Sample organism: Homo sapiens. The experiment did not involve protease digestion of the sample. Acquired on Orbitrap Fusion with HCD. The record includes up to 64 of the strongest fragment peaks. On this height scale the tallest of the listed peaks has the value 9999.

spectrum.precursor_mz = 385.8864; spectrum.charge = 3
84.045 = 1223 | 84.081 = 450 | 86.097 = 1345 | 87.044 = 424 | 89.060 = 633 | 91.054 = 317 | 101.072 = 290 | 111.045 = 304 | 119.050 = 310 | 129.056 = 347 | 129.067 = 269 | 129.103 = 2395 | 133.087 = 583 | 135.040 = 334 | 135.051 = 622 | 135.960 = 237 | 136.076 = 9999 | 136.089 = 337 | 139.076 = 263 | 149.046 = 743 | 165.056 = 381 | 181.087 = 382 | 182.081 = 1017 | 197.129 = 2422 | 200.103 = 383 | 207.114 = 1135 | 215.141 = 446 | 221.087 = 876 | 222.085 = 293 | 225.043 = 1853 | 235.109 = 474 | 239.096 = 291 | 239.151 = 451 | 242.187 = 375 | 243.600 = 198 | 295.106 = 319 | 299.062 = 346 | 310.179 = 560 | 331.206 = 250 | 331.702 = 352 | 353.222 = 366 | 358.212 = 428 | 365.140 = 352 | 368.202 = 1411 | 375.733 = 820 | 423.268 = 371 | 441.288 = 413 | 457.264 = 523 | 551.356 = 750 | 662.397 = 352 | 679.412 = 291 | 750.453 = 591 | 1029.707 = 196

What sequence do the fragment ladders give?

For the precursor at m/z 385.8864 in charge state 3+, the neutral mass is 1154.637 Da.

Take water plus a proton (19.018) as the start and read the y series from the C-terminus:
y1 182.081: +163.063 = Y
y2 310.179: +128.098 = K
y3 423.268: +113.089 = L/I
y4 551.356: +128.088 = K
y5 679.412: +128.056 = Q
y6 750.453: +71.041 = A
Gap from the last y ion to MH+: 405.19 = a gap (residues unknown)

What the steps support is [gap 405.19]AQKLKY; they leave the rest open. L stands for leucine or isoleucine, which have the same mass.

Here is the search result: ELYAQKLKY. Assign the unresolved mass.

Gap 405.19 -> ELY (405.190)
The peptide's calculated mass is 1154.634 Da.

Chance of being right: 0.99
Ion assignments: [(84.05, "imm E-18"), (84.08, "imm K-17"), (86.10, "imm L/I"), (101.07, "imm Q"), (136.08, "imm Y"), (182.08, "y1"), (200.10, "int(AQ)"), (207.11, "int(YA-28)"), (215.14, "a2"), (235.11, "int(YA)"), (242.19, "int(KL)"), (310.18, "y2"), (331.70, "y5-17^2+"), (375.73, "y6^2+"), (423.27, "y3"), (457.26, "y7^2+"), (551.36, "y4"), (662.40, "y5-17"), (679.41, "y5"), (750.45, "y6")]